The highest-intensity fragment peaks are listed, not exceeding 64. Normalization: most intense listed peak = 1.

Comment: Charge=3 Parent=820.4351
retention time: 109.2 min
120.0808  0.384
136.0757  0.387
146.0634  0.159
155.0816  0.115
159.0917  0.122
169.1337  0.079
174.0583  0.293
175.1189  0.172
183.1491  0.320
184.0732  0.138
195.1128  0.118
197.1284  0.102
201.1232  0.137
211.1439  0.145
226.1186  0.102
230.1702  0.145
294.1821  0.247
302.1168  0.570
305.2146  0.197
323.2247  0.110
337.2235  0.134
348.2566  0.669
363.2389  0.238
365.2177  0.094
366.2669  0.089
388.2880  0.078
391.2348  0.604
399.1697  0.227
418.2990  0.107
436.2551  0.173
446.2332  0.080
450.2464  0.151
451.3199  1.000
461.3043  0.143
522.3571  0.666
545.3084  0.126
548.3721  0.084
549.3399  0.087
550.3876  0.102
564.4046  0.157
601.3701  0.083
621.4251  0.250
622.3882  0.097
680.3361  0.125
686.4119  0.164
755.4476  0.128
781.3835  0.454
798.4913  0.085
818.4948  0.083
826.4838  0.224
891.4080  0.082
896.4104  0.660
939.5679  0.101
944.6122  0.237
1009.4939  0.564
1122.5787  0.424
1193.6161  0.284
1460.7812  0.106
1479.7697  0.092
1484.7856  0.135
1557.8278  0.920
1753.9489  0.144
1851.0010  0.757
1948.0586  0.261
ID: [Acetyl]-MQPLPPPVPGPLALLDTTEGFAR
Conf.: almost certain, 99%
Modifications: acetylation on the N-terminus; Chemical formula: C113H179N27O32S; Mass error: -3.9 ppm; Backbone bonds with an ion: 16 of 22; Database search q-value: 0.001; Species: Rattus norvegicus; Observed mass: 2458.283 Da; Stretches of unproven order: P7-V8, G10-L12, T18-E19, G20-A22
Matched peaks:
immonium F	120.0808
a1	146.0634
int PG	155.0816
int PV-CO	169.1337
b1	174.0583
y1	175.1189
int PL-CO	183.1491
int PP	195.1128
int PV	197.1284
int PL	211.1439
int QP	226.1186
int PPV	294.1821
b2	302.1168
int PGPL	365.2177
int PPPV	391.2348
b3	399.1697
int QPLP	436.2551
y4	450.2464
int PPPVPG	545.3084
int PGPLAL	549.3399
int PLPPPV	601.3701
y6	680.3361
y7	781.3835
y8	896.4104
y9	1009.4939
y10	1122.5787
y11	1193.6161
y14	1460.7812
y15	1557.8278
y17	1753.9489
y18	1851.0010
y19	1948.0586

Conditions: Material from Rattus norvegicus was analysed. The peptides come from proteins digested with trypsin. Measurements were performed with Q Exactive HF as the instrument.